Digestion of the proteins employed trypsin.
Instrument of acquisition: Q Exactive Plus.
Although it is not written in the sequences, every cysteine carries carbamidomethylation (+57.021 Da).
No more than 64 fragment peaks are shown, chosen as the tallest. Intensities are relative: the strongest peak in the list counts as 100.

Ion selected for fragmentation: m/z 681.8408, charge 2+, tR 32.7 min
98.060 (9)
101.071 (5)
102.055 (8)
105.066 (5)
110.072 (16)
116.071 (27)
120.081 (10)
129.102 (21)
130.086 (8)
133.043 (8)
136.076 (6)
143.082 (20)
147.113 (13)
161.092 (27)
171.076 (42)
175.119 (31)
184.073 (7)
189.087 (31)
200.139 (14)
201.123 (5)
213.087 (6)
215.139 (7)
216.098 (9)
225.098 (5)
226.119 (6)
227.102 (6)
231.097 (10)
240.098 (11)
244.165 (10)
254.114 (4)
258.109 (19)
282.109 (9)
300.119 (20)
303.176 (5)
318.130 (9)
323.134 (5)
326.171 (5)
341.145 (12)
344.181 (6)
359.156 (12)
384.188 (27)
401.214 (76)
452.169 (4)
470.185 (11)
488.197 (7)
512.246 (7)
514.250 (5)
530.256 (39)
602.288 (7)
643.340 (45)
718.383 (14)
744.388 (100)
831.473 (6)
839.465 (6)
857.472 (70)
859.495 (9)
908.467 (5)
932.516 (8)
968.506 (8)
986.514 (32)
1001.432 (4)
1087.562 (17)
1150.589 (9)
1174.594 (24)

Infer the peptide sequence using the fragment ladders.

The precursor at m/z 681.8408 with charge 2+ has a neutral mass of 1361.667 Da.

y ladder from the C-terminus, baseline water + proton = 19.018:
y1 175.119: +156.101 = R
y3 401.214: +226.095 = a gap that could be E + P
y4 530.256: +129.042 = E
y5 643.340: +113.084 = L/I
y6 744.388: +101.048 = T
y7 857.472: +113.084 = L/I
y8 986.514: +129.042 = E
y9 1087.562: +101.048 = T
y10 1174.594: +87.032 = S
From: last y ion; to: whole peptide (MH+); difference: 188.08 = a gap that could be G + M, or S + T

From these steps alone: [188.08 Da]STELTLE[226.095 Da]R. Mass does not tell L from I, so L stands for either.

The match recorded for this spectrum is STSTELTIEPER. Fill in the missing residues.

ST weighs 188.080, for the gap of 188.08.
PE weighs 226.095, for the gap of 226.095.
Total: 1361.667 Da calculated, 1361.667 Da from the precursor.

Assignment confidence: 99%
Ions assigned:
102.055 → imm E
161.092 → a(2)
171.076 → b(2)-H2O
175.119 → y(1)
189.087 → b(2)
213.087 → internal TE-H2O
215.139 → internal LT
227.102 → internal EP
231.097 → internal TE
258.109 → b(3)-H2O
300.119 → internal STE-H2O
318.130 → internal STE
326.171 → internal TEL-H2O
344.181 → internal TEL
359.156 → b(4)-H2O
384.188 → y(3)-NH3
401.214 → y(3)
488.197 → b(5)-H2O
512.246 → y(4)-H2O
530.256 → y(4)
643.340 → y(5)
744.388 → y(6)
839.465 → y(7)-H2O
857.472 → y(7)
968.506 → y(8)-H2O
986.514 → y(8)
1087.562 → y(9)
1174.594 → y(10)